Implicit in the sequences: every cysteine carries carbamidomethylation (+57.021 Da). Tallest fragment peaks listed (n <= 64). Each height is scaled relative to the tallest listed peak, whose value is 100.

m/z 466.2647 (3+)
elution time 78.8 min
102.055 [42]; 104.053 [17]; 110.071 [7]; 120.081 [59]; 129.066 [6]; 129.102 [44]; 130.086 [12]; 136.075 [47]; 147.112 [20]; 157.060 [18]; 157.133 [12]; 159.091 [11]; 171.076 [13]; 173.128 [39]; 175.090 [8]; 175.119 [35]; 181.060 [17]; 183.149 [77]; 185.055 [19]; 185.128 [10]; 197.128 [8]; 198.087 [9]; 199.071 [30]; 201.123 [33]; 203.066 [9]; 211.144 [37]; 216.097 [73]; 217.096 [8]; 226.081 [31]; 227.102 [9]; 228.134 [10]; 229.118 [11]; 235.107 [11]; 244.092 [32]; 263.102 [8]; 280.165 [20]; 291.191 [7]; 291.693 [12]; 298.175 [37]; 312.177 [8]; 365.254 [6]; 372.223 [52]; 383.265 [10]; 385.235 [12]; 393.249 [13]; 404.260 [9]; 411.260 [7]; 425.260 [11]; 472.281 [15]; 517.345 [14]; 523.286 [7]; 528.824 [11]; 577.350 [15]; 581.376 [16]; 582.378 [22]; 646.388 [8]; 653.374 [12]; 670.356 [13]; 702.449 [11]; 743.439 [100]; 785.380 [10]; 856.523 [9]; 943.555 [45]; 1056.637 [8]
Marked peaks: immonium E = 102.055, y1 = 175.119, a2 = 216.097, b2-H2O = 226.081, b2 = 244.092, int. PLS-H2O = 280.165, int. PLS = 298.175, y6++ = 372.223, y10+++ = 385.235, y3 = 404.260, int. PLSL = 411.260, y8++ = 472.281, y4 = 517.345, y9++ = 528.824, y10++ = 577.350, y5 = 646.388, y6 = 743.439, y7 = 856.523, y8 = 943.555, y9 = 1056.637
Rank 1: NEPLSLPELTKR
Assignment confidence: 99%
Modifications: none | Monoisotopic mass: 1395.7722 Da | Explained intensity: 43% | Bond coverage: 9 of 11 | Protein's organism: Homo sapiens | Residues whose order the peaks leave open: N1-E2, T10-K11

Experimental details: The analysed material came from Homo sapiens. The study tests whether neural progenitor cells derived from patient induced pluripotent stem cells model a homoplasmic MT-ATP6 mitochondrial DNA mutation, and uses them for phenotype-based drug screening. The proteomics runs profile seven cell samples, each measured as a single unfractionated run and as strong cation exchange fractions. Sample details: method: strong cation exchange fractionation; extract: strong cation exchange peptide fraction; fraction: SCX fraction 5. For digestion, trypsin was used. Ions fragmented via HCD.